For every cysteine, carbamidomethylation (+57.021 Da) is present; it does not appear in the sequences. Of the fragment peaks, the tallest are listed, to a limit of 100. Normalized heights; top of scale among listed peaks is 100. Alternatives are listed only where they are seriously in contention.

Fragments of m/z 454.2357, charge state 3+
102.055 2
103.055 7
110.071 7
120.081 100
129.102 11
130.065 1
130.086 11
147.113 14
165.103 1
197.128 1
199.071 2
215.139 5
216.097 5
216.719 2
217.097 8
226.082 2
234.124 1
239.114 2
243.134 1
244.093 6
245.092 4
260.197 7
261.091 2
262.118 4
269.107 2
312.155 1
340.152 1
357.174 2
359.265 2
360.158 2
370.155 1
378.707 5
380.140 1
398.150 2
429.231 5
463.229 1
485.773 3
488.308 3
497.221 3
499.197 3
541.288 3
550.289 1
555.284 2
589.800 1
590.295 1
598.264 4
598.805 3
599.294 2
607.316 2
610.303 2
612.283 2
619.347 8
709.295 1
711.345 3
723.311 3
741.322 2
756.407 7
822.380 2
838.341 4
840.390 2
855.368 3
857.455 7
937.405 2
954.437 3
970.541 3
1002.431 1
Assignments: 102.055 E immonium, 110.071 H immonium, 120.081 F immonium, 129.102 y1-H2O+, 130.086 y1-NH3+, 147.113 y1+, 197.128 internal-LT-H2O, 215.139 internal-LT, 216.097 internal-NE-CO, 226.082 internal-NE-H2O, 234.124 a2+, 239.114 internal-TH, 243.134 internal-EL, 244.093 internal-NE, 245.092 b2-NH3+, 260.197 y2+, 261.091 internal-ME, 262.118 b2+, 269.107 internal-HM, 357.174 internal-NEL, 359.265 y3+, 360.158 internal-MEV, 370.155 internal-THM, 378.707 y6++, 380.140 internal-HME-H2O, 398.150 internal-HME, 429.231 y7++, 485.773 y8++, 488.308 y4+, 497.221 internal-HMEV, 499.197 internal-THME, 541.288 y9-H2O++, 550.289 y9++, 598.805 y10-NH3++, 607.316 y10++, 619.347 y5+, 756.407 y6+, 857.455 y7+, 970.541 y8+, 1002.431 b8+
Sequence: FNELTHMEVLK
How sure: 0.99
PTMs: none | Molecular formula: C61H97N15O18S | Intensity explained: 80% | Backbone bonds with an ion: 10 of 10 | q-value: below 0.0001 | Species: Streptococcus mutans | Neutral mass: 1359.685 Da | Order not fixed by the main ion series: none

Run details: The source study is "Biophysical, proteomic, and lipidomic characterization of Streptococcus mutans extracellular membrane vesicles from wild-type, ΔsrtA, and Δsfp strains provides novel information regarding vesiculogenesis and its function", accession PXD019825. The sample was prepared from Streptococcus mutans serotype C. Sample details: material: cytoplasmic membrane; medium: Terleckyj defined medium; genotype: sfp deletion. Peptides were generated by digestion with trypsin. The experiment used Q Exactive HF as its mass spectrometer.